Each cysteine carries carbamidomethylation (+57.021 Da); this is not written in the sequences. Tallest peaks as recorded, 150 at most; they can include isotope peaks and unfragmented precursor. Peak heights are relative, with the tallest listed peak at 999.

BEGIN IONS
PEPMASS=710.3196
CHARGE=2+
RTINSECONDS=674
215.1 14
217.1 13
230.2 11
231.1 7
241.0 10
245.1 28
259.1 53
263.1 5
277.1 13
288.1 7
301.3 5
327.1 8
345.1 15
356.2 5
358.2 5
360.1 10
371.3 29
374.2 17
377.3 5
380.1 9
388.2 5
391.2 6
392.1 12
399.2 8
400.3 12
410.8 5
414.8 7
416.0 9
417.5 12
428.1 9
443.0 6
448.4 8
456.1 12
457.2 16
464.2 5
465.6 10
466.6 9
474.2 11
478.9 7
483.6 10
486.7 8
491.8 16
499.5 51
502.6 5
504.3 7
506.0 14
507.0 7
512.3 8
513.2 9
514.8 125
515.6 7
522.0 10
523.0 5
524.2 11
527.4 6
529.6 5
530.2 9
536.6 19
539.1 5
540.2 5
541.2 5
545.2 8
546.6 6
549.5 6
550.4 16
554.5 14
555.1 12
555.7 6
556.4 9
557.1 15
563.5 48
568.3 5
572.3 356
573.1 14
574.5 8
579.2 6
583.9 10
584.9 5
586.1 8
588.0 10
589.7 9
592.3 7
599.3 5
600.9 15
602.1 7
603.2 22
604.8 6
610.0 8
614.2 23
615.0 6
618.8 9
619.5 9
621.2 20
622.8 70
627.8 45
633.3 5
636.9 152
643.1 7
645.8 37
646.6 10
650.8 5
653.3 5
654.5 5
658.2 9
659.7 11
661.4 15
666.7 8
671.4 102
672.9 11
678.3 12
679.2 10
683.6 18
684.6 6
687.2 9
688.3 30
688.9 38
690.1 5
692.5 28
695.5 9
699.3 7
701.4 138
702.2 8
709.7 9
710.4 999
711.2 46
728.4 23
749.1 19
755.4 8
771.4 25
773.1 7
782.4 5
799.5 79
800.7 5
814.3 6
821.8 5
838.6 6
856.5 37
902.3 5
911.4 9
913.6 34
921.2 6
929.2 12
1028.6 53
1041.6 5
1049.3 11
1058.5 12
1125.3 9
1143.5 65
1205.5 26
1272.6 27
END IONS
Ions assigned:
277.1	y2
392.1	y3
621.2	y6
1205.5	y12
215.1	b2
371.3	b3
499.5	b4
556.4	b5
671.4	b6
728.4	b7
799.5	b8
856.5	b9
913.6	b10
1028.6	b11
514.8	b11 2+
1143.5	b12
572.3	b12 2+
1272.6	b13
636.9	b13 2+
259.1	y2-H2O
627.8	b13-H2O 2+
701.4	precursor-H2O 2+
Hits:
* TLRKGDGAGGDDEE, probability 99%
Mods: none
Error: -1.9 ppm
Intensity explained: 38%
Backbone bonds with an ion: 12 of 13
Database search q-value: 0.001
Protein match: Small ribosomal subunit protein uS4 (rps-9, Q20228)
Position in protein: 176-189
Order not shown by the fragments: T1-L2

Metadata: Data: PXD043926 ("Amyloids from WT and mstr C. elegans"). This one is from Caenorhabditis elegans. Conditions of this sample: strain: N2; genotype: wild type; material: whole worms; time: young adult; extract: amyloid enrichment (water-recovered, NaCl-precipitated insoluble fraction). Digested with trypsin. The peptide ions were fragmented by HCD; the mass spectrometer was Orbitrap Fusion Lumos. Fragment m/z values are accurate only to about 0.5.